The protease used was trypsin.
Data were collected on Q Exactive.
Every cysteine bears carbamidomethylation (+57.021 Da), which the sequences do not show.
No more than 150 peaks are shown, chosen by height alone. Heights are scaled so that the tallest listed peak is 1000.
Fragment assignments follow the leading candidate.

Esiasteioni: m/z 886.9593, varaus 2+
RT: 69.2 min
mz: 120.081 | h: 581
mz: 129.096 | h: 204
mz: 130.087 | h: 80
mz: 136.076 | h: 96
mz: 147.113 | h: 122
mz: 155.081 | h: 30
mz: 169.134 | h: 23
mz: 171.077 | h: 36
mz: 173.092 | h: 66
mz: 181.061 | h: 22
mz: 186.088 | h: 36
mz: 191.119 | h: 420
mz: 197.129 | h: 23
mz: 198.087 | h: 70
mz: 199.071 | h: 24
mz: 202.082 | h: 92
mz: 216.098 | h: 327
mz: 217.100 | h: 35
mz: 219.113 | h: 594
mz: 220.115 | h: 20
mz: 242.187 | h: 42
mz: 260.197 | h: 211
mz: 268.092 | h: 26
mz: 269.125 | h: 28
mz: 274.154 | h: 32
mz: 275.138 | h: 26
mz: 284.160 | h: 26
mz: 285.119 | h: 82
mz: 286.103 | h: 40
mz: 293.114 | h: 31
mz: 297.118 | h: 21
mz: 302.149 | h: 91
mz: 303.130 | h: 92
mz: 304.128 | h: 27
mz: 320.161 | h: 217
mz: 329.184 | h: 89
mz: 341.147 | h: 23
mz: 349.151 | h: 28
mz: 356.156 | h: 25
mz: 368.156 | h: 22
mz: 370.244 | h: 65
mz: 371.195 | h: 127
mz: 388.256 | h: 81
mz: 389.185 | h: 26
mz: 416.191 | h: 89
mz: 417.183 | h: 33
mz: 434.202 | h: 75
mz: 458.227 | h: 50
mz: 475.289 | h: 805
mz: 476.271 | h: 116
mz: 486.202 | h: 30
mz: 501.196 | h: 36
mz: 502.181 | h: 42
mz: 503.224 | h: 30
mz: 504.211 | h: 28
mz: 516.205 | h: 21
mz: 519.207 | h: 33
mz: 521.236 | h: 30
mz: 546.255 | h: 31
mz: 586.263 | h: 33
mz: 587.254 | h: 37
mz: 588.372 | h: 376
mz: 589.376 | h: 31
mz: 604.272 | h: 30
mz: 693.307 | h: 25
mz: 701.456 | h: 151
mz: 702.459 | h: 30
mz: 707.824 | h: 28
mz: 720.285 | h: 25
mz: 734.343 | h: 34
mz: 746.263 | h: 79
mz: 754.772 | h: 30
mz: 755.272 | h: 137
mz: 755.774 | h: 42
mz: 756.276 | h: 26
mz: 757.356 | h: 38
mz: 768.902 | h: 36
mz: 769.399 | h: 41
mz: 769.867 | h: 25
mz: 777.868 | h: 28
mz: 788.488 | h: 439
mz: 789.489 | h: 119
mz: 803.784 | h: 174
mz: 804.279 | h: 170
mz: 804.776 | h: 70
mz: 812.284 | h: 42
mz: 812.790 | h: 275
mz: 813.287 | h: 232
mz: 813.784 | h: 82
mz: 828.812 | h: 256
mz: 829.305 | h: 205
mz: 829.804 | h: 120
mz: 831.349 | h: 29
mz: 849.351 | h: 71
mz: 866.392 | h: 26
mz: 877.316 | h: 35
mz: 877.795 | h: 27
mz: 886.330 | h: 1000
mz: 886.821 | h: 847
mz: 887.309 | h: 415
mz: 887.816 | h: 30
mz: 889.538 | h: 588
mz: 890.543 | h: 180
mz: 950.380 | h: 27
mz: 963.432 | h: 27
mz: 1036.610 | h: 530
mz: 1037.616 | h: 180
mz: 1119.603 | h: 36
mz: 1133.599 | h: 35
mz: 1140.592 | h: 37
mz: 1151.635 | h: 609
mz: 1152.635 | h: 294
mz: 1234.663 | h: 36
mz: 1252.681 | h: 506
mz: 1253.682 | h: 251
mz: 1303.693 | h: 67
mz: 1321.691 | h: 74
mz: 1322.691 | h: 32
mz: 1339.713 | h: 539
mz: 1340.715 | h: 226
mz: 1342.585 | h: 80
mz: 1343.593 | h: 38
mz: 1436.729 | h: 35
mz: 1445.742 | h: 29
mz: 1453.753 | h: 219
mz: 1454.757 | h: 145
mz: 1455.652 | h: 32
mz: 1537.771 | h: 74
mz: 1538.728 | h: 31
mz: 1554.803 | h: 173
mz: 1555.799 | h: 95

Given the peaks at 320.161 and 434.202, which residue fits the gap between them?
A difference of 114.041 is observed; it matches asparagine (N), residue mass 114.043.

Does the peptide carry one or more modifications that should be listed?
No, there is none to report.

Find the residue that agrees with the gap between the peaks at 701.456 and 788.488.
Gap of 87.032 observed, consistent with residue mass 87.032 for serine (S).

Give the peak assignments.
147.113 -> y1 +K, 260.197 -> y2 +I, 388.256 -> y3 +Q, 475.289 -> y4 +S, 588.372 -> y5 +I, 701.456 -> y6 +L, 788.488 -> y7 +S, 889.538 -> y8 +T, 1036.610 -> y9 +F, 1151.635 -> y10 +D, 1252.681 -> y11 +T, 1339.713 -> y12 +S, 1453.753 -> y13 +N, 1554.803 -> y14 +T, 219.113 -> b2 +FA, 320.161 -> b3 +T, 434.202 -> b4 +N, 521.236 -> b5 +S, 130.087 -> y1-NH3, 242.187 -> y2-H2O, 370.244 -> y3-H2O, 1234.663 -> y11-H2O, 1321.691 -> y12-H2O, 1436.729 -> y13-NH3, 1537.771 -> y14-NH3, 768.902 -> y14-H2O²⁺, 769.399 -> y14-NH3²⁺, 302.149 -> b3-H2O, 416.191 -> b4-H2O, 503.224 -> b5-H2O, 504.211 -> b5-NH3, 604.272 -> b6-H2O, 720.285 -> b7-NH3, 191.119 -> a2, 155.081 -> internal-AT-H2O, 173.092 -> internal-AT, 198.087 -> internal-TN-H2O, 202.082 -> internal-NS, 216.098 -> internal-TN, 285.119 -> internal-TNS-H2O, 303.130 -> internal-TNS, 329.184 -> internal-ISQ, 120.081 -> imm(F), 217.100 -> internal-TN 13C, 220.115 -> b2 13C, 589.376 -> y5 13C, 702.459 -> y6 13C, 789.489 -> y7 13C, 890.543 -> y8 13C, 1037.616 -> y9 13C, 1152.635 -> y10 13C, 1253.682 -> y11 13C, 1322.691 -> y12-H2O 13C, 1340.715 -> y12 13C, 1454.757 -> y13 13C, 1555.799 -> y14 13C

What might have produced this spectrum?
1. FATNSTDFTSLISQIK (prob. 99%)